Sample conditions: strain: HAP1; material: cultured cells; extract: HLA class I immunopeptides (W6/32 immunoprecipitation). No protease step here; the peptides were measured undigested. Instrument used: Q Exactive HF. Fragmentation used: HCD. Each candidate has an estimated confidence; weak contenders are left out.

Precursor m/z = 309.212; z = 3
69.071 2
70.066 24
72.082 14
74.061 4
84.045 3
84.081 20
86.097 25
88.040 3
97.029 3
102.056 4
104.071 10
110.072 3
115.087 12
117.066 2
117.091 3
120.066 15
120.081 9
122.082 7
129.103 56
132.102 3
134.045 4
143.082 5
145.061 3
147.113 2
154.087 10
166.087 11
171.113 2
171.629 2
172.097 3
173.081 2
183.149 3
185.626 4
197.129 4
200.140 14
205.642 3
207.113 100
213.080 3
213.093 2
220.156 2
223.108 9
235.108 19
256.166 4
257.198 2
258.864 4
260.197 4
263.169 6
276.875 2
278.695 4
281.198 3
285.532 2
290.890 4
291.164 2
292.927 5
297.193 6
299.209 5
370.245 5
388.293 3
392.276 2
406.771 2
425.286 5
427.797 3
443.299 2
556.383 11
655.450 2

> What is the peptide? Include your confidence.
AAKVPAKKI
Posterior probability: 99%
Alternative assignments: none

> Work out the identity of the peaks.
[(86.10, "immonium L/I"), (70.07, "immonium P"), (84.08, "immonium K-NH3"), (72.08, "immonium V"), (115.09, "a2"), (556.38, "y5"), (297.19, "int PAK"), (299.21, "int AKV"), (143.08, "b2"), (425.29, "int PAKK"), (370.25, "b4"), (278.70, "y5++"), (260.20, "y2"), (185.63, "b4++"), (132.10, "y1"), (388.29, "y3"), (427.80, "y8++"), (655.45, "y6"), (392.28, "y7++"), (285.53, "y8+++")]